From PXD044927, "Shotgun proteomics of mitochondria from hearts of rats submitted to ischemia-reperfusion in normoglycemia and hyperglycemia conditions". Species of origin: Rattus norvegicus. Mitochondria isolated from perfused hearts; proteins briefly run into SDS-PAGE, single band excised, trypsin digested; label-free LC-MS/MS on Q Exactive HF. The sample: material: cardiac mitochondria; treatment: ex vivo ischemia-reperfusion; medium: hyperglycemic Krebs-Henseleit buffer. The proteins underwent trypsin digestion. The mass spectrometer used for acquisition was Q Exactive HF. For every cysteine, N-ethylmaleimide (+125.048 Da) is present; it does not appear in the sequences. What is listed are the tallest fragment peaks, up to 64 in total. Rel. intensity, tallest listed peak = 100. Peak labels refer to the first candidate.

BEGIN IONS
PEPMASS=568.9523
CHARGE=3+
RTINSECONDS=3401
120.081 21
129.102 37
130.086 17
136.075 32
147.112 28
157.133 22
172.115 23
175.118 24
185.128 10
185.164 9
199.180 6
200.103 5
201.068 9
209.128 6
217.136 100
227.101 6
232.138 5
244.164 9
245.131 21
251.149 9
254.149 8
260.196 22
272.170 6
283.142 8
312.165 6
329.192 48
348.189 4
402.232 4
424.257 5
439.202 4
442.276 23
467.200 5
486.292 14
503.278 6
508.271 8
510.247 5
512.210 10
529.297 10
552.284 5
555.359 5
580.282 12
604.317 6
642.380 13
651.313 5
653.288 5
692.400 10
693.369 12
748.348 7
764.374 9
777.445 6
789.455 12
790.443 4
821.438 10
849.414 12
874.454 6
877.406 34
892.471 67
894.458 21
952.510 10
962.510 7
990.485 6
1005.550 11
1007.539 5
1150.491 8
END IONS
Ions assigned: y1 +R = 175.12, y2 +G = 232.14, y3 +P = 329.19, y4 +L = 442.28, y5 +L = 555.36, b4 = 467.20, b5 +L = 580.28, b6 +I = 693.37, b9 +CDN = 1150.49, y3-NH3 = 312.17, a4 = 439.20, a5 = 552.28
Candidate peptides:
* SNQHLICDNLLPGR [near certain, 99%]
Mods: only the fixed ones
Share of listed intensity explained: 17%
Bonds covered: 8 of 13
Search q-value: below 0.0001
Taxon: Rattus norvegicus